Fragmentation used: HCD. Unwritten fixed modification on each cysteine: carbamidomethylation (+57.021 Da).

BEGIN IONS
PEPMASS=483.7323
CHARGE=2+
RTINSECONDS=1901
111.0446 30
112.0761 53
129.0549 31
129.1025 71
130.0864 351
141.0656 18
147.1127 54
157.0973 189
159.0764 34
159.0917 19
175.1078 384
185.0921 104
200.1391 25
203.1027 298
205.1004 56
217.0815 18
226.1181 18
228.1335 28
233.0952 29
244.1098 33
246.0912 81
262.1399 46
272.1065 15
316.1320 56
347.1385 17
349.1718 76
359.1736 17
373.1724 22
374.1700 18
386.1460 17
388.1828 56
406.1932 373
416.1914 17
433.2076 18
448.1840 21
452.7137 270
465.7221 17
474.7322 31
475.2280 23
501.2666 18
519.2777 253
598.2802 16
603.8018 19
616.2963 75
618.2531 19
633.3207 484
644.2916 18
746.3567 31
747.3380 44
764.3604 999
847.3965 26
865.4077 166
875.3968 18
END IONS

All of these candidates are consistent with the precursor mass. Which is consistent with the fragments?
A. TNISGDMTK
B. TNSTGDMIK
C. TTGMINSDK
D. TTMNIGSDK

D - TTMNIGSDK. Matches (b and y ions) = 3 for A, 3 for B, 7 for C and 11 for D.

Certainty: 0.99
Assigned peaks: y1 (147.1127); y2 (262.1399); y3 (349.1718); y4 (406.1932); y5 (519.2777); y6 (633.3207); y7 (764.3604); y8 (865.4077); y8++ (433.2076); b2 (203.1027); b4 (448.1840); y1-H2O (129.1025); y1-NH3 (130.0864); y4-H2O (388.1828); y5-H2O (501.2666); y6-NH3 (616.2963); y7-H2O (746.3567); y7-NH3 (747.3380); y7-NH3++ (374.1700); y8-H2O (847.3965); b2-H2O (185.0921); b3-H2O (316.1320); a2 (175.1078); NI-CO internal (200.1391); TM-CO internal (205.1004); NI internal (228.1335); TM internal (233.0952); MN internal (246.0912); TMN internal (347.1385); MNI internal (359.1736); IGSD internal (373.1724)